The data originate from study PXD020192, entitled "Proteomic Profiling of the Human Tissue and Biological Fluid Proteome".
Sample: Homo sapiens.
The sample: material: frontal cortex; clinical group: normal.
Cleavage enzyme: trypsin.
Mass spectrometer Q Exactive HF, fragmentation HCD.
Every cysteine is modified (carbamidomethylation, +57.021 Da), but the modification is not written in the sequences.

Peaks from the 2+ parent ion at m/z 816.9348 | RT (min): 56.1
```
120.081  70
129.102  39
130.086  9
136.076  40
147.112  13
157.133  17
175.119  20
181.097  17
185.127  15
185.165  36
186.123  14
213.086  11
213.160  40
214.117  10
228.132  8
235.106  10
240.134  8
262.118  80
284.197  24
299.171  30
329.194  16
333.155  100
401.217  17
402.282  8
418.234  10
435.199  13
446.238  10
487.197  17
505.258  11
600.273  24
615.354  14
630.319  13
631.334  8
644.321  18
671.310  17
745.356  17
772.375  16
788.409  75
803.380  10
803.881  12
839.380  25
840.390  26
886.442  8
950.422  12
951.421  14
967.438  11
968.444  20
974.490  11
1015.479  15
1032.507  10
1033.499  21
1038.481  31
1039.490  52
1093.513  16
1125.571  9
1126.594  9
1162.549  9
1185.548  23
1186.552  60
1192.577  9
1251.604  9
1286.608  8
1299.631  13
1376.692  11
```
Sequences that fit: {"KQALVSDLETICGAK": "probable, 90%"}
Chemical formula: C69H121N19O24S
Mass error: -0.1 ppm
Cleavages seen: 6 of 14
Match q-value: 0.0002
Measured neutral mass: 1631.855 Da
Residues whose order the peaks leave open: K1-Q2, A3-L4, S6-D7, L8-I11, C12-A14
Fragment matches: y_1-H2O (129.102), y_12-H2O^2 (644.321), y_10 (1093.513), y_4 (435.199), y_1 (147.112), y_13 (1376.692), y_8^2 (446.238), y_11 (1192.577), y_1-NH3 (130.086), b_2-NH3 (240.134)
Probable second peptide in the scan: FNALFAQGNYSEAAK, charge 2, m/z 815.89; its peaks: b_2 (262.118), b_3 (333.155), y_5 (505.258), y_8 (839.380), y_9 (967.438), y_10 (1038.481), y_11 (1185.548)